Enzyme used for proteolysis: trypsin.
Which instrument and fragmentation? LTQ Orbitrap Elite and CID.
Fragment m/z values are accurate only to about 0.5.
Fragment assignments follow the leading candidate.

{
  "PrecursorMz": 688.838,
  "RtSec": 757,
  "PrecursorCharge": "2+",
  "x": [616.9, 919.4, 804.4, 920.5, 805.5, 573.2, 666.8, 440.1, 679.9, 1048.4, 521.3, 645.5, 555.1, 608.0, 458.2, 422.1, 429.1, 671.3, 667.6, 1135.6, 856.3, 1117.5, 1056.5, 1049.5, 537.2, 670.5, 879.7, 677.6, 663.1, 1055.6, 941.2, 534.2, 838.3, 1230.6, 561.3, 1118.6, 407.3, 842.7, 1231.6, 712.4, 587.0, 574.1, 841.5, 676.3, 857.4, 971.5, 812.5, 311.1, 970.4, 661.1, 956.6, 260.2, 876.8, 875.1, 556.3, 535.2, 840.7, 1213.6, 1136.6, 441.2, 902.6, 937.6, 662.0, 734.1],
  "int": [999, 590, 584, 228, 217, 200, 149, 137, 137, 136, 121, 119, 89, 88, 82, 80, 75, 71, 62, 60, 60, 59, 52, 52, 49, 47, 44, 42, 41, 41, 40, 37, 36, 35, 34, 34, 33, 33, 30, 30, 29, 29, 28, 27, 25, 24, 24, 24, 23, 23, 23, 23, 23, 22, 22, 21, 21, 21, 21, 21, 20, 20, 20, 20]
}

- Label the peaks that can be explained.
  - y2 +LK, 260.2
- y3 +F, 407.3
- y4 +N, 521.3
- y7 +PSV, 804.4
- y8 +D, 919.4
- y9 +E, 1048.4
- y10 +S, 1135.6
- y11++ +P, 616.9
- y12++ +G, 645.5
- b5, 458.2
- b6 +D, 573.2
- b9 +PSV, 856.3
- b10 +N, 970.4
- b12 +FL, 1230.6
- y11-H2O++, 608.0
- b4-H2O, 311.1
- b5-H2O, 440.1
- b6-H2O, 555.1
- b9-H2O, 838.3
- b12-NH3, 1213.6
- precursor-H2O++, 679.9
- b5-H2O isotope, 441.2
- b6-H2O isotope, 556.3
- b6 isotope, 574.1
- y7 isotope, 805.5
- b9 isotope, 857.4
- y8 isotope, 920.5
- y9 isotope, 1049.5
- y10 isotope, 1136.6
- b12 isotope, 1231.6

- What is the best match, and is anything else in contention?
  1) SGPSEDPSVNFLK | 99%

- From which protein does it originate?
  Sequestosome-1 (SQSTM1, Q13501), residues 226 to 238.

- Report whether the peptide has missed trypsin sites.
  Missed cleavages: none.